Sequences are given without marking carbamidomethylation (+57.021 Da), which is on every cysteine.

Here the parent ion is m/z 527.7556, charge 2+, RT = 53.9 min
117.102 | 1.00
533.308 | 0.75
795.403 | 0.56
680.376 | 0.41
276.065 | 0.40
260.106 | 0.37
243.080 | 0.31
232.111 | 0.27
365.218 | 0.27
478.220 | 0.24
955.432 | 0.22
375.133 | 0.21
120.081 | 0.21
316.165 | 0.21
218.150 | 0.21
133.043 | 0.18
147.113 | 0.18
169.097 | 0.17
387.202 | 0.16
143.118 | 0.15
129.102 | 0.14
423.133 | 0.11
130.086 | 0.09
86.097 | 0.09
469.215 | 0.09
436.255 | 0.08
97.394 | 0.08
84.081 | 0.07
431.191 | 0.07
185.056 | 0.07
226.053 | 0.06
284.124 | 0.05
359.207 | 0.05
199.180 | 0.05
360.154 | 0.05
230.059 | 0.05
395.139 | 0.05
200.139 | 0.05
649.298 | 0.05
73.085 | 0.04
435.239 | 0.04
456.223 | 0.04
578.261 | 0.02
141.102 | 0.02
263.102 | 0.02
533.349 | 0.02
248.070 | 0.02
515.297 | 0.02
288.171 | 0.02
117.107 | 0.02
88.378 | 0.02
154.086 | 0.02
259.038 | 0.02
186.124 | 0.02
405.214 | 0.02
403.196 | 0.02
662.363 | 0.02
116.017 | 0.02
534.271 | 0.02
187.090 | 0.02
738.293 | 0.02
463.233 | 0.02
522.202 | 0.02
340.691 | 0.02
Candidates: {"VCDFPAFAK": "confident"}
Elemental formula: C49H71N11O13S; Precursor error: +1.2 ppm; Intensity explained: 70%; Bond coverage: 8 of 8; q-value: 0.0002; Measured neutral mass: 1053.497 Da; Residues whose order the peaks leave open: none
Fragment matches:
- 533.308: y(5)
- 795.403: y(7)
- 680.376: y(6)
- 276.065: int. CD
- 260.106: b(2)
- 232.111: a(2)
- 365.218: y(3)
- 478.220: y(8)^2+
- 955.432: y(8)
- 375.133: b(3)
- 120.081: imm(F)
- 316.165: int. FPA
- 218.150: y(2)
- 133.043: imm(C(cam))
- 147.113: y(1)
- 169.097: int. PA
- 387.202: int. PAFA
- 129.102: y(1)-H2O
- 423.133: int. CDF
- 130.086: y(1)-NH3
- 469.215: y(8)-H2O^2+
- 436.255: y(4)
- 84.081: imm(K-NH3)
- 431.191: int. DFPA
- 360.154: int. DFP
- 200.139: y(2)-H2O
- 141.102: int. PA-CO
- 263.102: int. DF
- 248.070: int. CD-CO
- 463.233: int. FPAF
- 522.202: b(4)
- 340.691: y(6)^2+

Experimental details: The sample is from Porites lobata. Sample conditions: material: coral fragment; extract: host S9 post-mitochondrial protein fraction, tryptic digest. Proteolytic enzyme: trypsin. The spectra come from Q Exactive, and fragmentation was by HCD.